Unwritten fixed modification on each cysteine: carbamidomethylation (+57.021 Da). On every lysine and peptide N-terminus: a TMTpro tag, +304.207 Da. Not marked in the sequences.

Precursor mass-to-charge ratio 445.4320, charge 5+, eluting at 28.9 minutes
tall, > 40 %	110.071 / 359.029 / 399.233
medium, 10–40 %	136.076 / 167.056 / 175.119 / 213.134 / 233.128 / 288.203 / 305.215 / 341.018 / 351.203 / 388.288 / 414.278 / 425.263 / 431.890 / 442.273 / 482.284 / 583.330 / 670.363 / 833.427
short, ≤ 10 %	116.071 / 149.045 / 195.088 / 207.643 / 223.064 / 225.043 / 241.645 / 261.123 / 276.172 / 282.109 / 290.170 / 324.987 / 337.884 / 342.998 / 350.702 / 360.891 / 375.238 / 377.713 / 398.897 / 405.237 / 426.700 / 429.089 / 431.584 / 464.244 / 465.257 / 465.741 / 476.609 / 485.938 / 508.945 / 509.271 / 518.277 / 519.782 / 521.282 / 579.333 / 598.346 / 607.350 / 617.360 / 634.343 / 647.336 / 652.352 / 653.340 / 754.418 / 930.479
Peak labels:
mz,ion
175.12,y1+ +R
288.20,y2+ +L
425.26,y3+ +H
213.13,y3++
482.28,y4+ +G
241.65,y4++
583.33,y5+ +T
670.36,y6+ +S
833.43,y7+ +Y
930.48,y8+ +P
465.74,y8++
442.27,b1+ +H
579.33,b2+ +H
290.17,b2++
337.88,b3+++ +K
647.34,b5++ +S[Phospho]D
431.89,b5+++
464.24,b6+++ +P
465.26,y4-NH3+
652.35,y6-H2O+
653.34,y6-NH3+
598.35,b5-H3PO4++
414.28,a1+
195.09,internal-GH
233.13,internal-PY-CO
261.12,internal-PY
110.07,imm(H)
136.08,imm(Y)
305.22,whole tag
Peptide: HHKS[Phospho]DPYSTGHLR (confidence 0.99)
Molecular formula: C82[13C]14H150N25[15N]4O29P | Calculated monoisotopic mass: 2222.1243 Da | Mass error: -0.3 ppm | Intensity explained: 52% | Taxon: Homo sapiens | Order taken from the database: S4-D5

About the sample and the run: The origin of the sample is Homo sapiens. CSK lysis, reduction/alkylation, LysC/trypsin digestion, TMTpro 16plex labelling, pooling, high pH reversed-phase fractionation, Fe-NTA phosphopeptide enrichment; nanoLC on Aurora C18, 100 min gradient, Orbitrap Exploris 480 turboTMTpro, HCD. The sample: strain: HEC-50B; material: cells; time: 12 days culture; extract: phosphopeptides (Fe-NTA enrichment); mixed conditions: wild type and MAPK14 knockout, 2D monolayer and 3D spheroid; fraction: 3. Enzyme used for proteolysis: trypsin. Acquisition details: instrument Orbitrap Exploris 480, fragmentation HCD.